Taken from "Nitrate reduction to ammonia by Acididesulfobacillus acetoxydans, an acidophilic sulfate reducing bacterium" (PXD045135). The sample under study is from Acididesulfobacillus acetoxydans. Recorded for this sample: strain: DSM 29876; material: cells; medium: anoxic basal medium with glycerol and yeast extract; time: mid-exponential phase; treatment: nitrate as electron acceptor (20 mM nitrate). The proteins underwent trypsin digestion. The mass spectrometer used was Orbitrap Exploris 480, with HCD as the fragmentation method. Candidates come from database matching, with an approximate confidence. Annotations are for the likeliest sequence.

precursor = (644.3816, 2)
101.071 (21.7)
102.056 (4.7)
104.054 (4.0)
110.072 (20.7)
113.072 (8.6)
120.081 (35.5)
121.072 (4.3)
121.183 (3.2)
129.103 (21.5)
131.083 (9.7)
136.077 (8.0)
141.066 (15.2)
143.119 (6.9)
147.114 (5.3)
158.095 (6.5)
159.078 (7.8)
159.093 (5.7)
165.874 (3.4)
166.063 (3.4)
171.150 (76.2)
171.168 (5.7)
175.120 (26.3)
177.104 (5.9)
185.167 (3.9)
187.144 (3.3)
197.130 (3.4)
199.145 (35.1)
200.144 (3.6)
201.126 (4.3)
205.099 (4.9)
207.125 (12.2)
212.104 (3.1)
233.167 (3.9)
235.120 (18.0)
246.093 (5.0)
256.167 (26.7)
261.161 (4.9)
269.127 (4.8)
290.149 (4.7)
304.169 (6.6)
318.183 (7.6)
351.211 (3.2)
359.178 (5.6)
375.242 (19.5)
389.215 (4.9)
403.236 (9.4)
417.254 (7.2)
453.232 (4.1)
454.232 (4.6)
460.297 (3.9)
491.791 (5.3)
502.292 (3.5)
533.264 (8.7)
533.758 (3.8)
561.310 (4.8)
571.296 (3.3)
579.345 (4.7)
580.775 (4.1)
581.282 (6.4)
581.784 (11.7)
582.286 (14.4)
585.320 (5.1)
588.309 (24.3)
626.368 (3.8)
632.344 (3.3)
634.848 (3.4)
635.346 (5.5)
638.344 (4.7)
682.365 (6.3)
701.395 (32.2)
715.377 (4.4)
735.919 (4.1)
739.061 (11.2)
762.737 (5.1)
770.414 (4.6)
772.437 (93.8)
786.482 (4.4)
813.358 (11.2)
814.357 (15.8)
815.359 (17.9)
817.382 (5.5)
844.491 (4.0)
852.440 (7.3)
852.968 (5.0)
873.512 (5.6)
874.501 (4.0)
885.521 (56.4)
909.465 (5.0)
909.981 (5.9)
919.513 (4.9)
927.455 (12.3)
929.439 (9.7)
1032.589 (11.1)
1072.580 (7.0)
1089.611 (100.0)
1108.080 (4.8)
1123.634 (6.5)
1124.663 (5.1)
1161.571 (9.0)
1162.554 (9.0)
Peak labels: y1 +R at 175.120 | y2 +D at 290.149 | y5 +NAI at 588.309 | y6 +L at 701.395 | y7 +A at 772.437 | y9 +FI at 1032.589 | y10 +G at 1089.611 | b2 +VV at 199.145 | b3 +G at 256.167 | b4 +F at 403.236 | b9 at 885.521 | y1-NH3 at 158.095 | y10-NH3 at 1072.580 | a2 at 171.150 | a4 at 375.242 | int(GF-CO) at 177.104 | int(GF) at 205.099 | int(FI-CO) at 233.167 | int(FI) at 261.161 | int(VGF) at 304.169 | int(GFI) at 318.183 | int(VGFI) at 417.254 | immonium F at 120.081
Best candidate: VVGFIALNAIDR (confidence 99%)
Chemical formula: C59H98N16O16; Theoretical neutral mass: 1286.7347 Da; Precursor error: +10.8 ppm; Matched intensity: 53%; Cleavages seen: 9 of 11; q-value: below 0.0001; Protein: NADH-dependent phenylglyoxylate dehydrogenase subunit epsilon (DEACI_1343, A0A8S0X4C0); Precursor neutral mass: 1286.749 Da; Order not fixed by the main ion series: N8-A9